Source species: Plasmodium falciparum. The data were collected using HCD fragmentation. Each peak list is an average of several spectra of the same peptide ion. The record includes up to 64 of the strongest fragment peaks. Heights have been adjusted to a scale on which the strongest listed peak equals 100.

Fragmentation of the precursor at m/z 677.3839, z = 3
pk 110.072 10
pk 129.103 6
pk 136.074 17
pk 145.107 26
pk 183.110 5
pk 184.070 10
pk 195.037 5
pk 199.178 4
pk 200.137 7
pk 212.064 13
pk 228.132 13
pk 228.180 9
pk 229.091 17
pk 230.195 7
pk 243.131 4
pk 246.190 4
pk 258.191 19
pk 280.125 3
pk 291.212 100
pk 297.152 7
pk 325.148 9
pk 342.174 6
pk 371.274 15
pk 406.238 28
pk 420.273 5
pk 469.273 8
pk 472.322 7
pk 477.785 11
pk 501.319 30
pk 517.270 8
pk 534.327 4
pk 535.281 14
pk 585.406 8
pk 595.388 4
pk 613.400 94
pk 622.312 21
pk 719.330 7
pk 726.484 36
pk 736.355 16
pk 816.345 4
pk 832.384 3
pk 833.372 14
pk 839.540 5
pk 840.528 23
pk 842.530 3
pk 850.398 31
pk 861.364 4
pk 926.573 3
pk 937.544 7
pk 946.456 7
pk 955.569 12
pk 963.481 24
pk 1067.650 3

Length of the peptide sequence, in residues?
It contains 15 residues.

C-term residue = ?
Lysine, K.

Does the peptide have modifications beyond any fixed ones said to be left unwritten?
Reportable modification: yes; an iTRAQ 4-plex tag on the N-terminus and an iTRAQ 4-plex tag on K15.

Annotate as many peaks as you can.
145.107 cleaved tag, 200.137 LN-CO internal, 228.132 LN internal, 229.091 NN internal, 230.195 a1, 243.131 IE internal, 258.191 b1, 291.212 y1, 342.174 LNN internal, 371.274 b2, 406.238 y2, 472.322 a3, 517.270 y3-H2O, 535.281 y3, 585.406 a4, 595.388 b4-H2O, 613.400 b4, 622.312 y4, 719.330 y5-NH3, 726.484 b5, 736.355 y5, 832.384 y6-H2O, 833.372 y6-NH3, 840.528 b6, 850.398 y6, 937.544 b7-NH3, 946.456 y7-NH3, 963.481 y7, 1067.650 b8

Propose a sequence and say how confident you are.
[iTRAQ4plex]-IIEILNNIINNSEDK[iTRAQ4plex], probability 99%

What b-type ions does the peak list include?
b1, b2, b4, b5, b6 and b8.

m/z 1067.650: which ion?
m/z 1067.650, ion b8, the first 8 residues (IIEILNNI), charge 1+.